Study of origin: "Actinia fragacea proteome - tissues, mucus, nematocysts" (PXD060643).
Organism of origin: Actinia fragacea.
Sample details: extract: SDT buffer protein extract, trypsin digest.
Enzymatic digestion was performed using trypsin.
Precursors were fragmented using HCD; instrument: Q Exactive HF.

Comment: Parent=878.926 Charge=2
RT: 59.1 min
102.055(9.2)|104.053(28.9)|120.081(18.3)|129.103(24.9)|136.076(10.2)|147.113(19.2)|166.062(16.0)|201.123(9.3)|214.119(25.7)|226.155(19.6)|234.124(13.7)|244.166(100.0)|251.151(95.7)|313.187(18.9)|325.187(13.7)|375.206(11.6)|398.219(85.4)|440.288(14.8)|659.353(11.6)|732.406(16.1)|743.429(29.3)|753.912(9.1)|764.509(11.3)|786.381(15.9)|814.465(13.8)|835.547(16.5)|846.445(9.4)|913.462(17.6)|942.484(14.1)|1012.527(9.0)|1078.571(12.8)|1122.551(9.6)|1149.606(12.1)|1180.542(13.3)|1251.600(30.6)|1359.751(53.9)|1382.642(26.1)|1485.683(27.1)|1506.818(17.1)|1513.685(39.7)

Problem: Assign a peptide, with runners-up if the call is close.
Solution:
1) RVFITDNFEEMMPK - 0.99

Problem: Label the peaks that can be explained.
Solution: 102.055 [E immonium] | 104.053 [M immonium] | 120.081 [F immonium] | 129.103 [y1-H2O+] | 147.113 [y1+] | 226.155 [y2-H2O+] | 244.166 [y2+] | 375.206 [y3+] | 732.406 [b6+] | 846.445 [b7+] | 1122.551 [b9+] | 1251.600 [b10+] | 1382.642 [b11+] | 1485.683 [a12+] | 1513.685 [b12+]

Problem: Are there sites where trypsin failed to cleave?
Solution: Cleavage did not occur after R1; the total is 1.

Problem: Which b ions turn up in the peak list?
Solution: b6, b7, b9, b10, b11 and b12.

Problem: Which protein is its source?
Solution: Endoplasmin-like (LOC116304863, A0A6P8IX34, Actinia tenebrosa), residues 451 to 464.